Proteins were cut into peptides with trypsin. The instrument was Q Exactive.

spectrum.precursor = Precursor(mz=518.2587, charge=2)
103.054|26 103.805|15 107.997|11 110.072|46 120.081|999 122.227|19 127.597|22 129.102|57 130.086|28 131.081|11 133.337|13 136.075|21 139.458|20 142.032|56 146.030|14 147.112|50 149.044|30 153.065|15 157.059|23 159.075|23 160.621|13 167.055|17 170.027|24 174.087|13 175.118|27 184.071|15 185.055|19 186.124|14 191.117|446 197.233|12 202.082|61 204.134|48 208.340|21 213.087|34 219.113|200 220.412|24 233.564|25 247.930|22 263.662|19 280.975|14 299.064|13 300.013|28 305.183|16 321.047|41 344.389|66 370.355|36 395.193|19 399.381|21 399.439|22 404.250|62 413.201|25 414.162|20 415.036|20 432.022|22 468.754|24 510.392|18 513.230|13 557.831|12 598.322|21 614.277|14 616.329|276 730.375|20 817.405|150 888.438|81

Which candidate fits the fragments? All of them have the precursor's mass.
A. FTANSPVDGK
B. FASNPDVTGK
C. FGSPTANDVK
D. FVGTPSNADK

(B)
Number of matched b and y ions: 3 for A, 9 for B, 2 for C and 3 for D.

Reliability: very high, 99%
Assignments: 120.081 is F immonium; 129.102 is y1-H2O; 130.086 is y1-NH3; 131.081 is int. AS-CO; 147.112 is y1; 159.075 is int. AS; 174.087 is int. SN-CO; 184.071 is int. SN-H2O; 186.124 is y2-H2O; 191.117 is a2; 202.082 is int. SN; 204.134 is y2; 213.087 is int. PD; 219.113 is b2; 305.183 is y3; 404.250 is y4; 413.201 is int. PDVT; 414.162 is int. SNPD; 598.322 is y6-H2O; 616.329 is y6; 730.375 is y7; 817.405 is y8; 888.438 is y9